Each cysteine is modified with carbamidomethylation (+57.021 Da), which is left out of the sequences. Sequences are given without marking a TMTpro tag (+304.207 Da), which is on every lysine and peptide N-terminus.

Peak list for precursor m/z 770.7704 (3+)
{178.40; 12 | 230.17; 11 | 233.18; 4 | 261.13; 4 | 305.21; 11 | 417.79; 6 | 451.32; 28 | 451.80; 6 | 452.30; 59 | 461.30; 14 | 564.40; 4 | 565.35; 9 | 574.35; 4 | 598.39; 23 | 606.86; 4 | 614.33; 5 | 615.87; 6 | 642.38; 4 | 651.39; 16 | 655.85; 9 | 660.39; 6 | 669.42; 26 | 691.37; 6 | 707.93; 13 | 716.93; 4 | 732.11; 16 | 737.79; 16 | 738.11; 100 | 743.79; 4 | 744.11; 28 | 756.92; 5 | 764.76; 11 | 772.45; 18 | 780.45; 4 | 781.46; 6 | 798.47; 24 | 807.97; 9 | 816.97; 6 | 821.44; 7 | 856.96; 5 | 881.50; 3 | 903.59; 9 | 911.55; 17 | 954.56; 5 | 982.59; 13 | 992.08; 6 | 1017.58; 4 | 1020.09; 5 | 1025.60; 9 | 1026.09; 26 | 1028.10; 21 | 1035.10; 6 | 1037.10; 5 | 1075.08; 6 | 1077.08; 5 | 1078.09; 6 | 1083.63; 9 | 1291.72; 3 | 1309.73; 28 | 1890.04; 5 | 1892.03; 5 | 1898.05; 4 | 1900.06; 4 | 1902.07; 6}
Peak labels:
- cleaved tag, 305.21
- b2++, 417.79
- y1, 451.32
- b3-H3PO4++, 452.30
- b5-H3PO4++, 565.35
- y2, 598.39
- b5++, 614.33
- b6-H3PO4++, 615.87
- b7-H3PO4++, 651.39
- b6-H2O++, 655.85
- y3, 669.42
- b7-H2O++, 691.37
- b8-H3PO4++, 707.93
- p-H3PO4+++, 738.11
- b8++, 756.92
- p-H2O+++, 764.76
- b9-H3PO4++, 772.45
- y4-H2O, 780.45
- y4, 798.47
- b10-H3PO4++, 807.97
- b9++, 821.44
- b10++, 856.96
- b11-H3PO4++, 881.50
- b3-H3PO4, 903.59
- y5, 911.55
- y6, 982.59
- y7, 1083.63
- y9-H2O, 1291.72
- y9, 1309.73
Peptide call: PKS[Phospho]PETALEAFK [very high]
Modified residues: phosphorylation on S3; Precursor error: +1.7 ppm; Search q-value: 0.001; Source protein: Isoform 3 of Formin-1 (FMN1, Q68DA7-3); Residues: 395-406; Taxon: Homo sapiens; Precursor neutral mass: 2309.289 Da; Stretches of unproven order: P1-K2, P4-E5

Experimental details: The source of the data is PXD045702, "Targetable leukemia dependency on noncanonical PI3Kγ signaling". The biological source of the sample is Homo sapiens. Enzyme: trypsin. Spectra were recorded on Orbitrap Fusion Lumos using HCD fragmentation.